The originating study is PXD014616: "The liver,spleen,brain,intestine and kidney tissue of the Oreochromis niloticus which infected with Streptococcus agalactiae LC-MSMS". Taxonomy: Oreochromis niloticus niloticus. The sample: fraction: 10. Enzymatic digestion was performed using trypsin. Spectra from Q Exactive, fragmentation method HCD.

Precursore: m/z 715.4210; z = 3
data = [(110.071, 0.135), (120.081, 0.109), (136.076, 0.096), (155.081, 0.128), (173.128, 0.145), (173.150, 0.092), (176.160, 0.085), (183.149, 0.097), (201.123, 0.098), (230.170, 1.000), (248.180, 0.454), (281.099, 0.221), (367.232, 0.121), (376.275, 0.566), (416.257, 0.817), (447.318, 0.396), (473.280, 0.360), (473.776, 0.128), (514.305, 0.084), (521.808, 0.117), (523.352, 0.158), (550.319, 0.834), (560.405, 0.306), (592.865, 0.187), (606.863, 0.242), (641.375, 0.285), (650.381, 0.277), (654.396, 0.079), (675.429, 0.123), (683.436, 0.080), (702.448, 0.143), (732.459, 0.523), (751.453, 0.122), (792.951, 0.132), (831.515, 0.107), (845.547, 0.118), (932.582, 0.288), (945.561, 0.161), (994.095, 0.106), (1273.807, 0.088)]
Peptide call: [TMT6plex]-K[TMT6plex]EDNPGISIGDIAK[TMT6plex] [secure]
Protein's organism: Oreochromis niloticus
Termini: one end was not made by the enzyme
Order not fixed by the main ion series: K1-D3
What each peak is: 376.275 (y1), 447.318 (y2), 560.405 (y3), 675.429 (y4), 732.459 (y5), 845.547 (y6), 932.582 (y7), 831.515 (b3), 416.257 (b3^2), 945.561 (b4), 473.280 (b4^2), 521.808 (b5^2), 550.319 (b6^2), 606.863 (b7^2), 650.381 (b8^2), 792.951 (b11^2), 641.375 (b8-18^2)